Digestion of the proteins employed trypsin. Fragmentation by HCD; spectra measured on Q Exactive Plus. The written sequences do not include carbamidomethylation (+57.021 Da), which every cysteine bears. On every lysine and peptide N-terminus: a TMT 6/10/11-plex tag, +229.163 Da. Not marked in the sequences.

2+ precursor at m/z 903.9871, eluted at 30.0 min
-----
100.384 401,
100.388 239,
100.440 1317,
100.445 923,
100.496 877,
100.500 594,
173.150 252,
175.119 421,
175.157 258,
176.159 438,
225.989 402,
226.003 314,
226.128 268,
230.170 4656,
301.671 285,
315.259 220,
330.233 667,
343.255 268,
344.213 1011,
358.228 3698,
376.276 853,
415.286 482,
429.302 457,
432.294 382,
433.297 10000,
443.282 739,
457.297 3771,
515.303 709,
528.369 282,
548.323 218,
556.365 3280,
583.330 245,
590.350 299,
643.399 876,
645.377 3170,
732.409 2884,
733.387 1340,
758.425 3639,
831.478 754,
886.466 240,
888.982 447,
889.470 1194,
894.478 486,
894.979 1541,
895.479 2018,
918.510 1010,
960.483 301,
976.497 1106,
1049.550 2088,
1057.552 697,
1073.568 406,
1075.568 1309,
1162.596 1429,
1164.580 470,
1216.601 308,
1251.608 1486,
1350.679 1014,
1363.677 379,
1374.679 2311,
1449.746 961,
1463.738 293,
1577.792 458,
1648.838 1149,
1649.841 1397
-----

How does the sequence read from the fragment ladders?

Taking the precursor at m/z 903.9871 with its charge of 2+, we get a neutral mass of 1805.960 Da.

y series | from C-terminus | start H2O + H+ (19.018):
y1 376.276: +357.258 = K(+229.16)
y2 433.297: +57.021 = G
y3 548.323: +115.026 = D
y4 645.377: +97.054 = P
y5 732.409: +87.032 = S
y6 831.478: +99.069 = V
y7 918.510: +87.032 = S
y8 1049.550: +131.040 = M
y9 1164.580: +115.030 = D
y10 1251.608: +87.028 = S
y11 1350.679: +99.071 = V
y12 1449.746: +99.067 = V
Going from the last y ion to the whole peptide (MH+): 357.22 = Q with the terminal +229.16

b fragments, read from the N-terminus, starting with one proton (1.007):
b1 358.228: +357.221 = Q with the terminal +229.16
b2 457.297: +99.069 = V
b3 556.365: +99.068 = V
b4 643.399: +87.034 = S
b5 758.425: +115.026 = D
b6 889.470: +131.045 = M
b7 976.497: +87.027 = S
b8 1075.568: +99.071 = V
b9 1162.596: +87.028 = S
b11 1374.679: +212.083 = tentatively D + P, order unknown
Gap from the last b ion to MH+ - H2O: 414.28 = tentatively G + K(+229.16), order unknown

The peptide QVVSDMSVSPDGK is the match, with a theoretical mass of 1805.960 Da.

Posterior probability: 0.99
Labelled peaks: y(1) (376.276), y(2) (433.297), y(3) (548.323), y(4) (645.377), y(5) (732.409), y(6) (831.478), y(7) (918.510), y(8) (1049.550), y(9) (1164.580), y(10) (1251.608), y(11) (1350.679), y(12) (1449.746), b(1) (358.228), b(2) (457.297), b(3) (556.365), b(4) (643.399), b(5) (758.425), b(6) (889.470), b(7) (976.497), b(8) (1075.568), b(9) (1162.596), b(11) (1374.679), y(2)-H2O (415.286), b(8)-H2O (1057.552), a(1) (330.233), a(2) (429.302), a(3) (528.369), prec-H2O++ (894.979), prec-NH3++ (895.479), tag ion (230.170)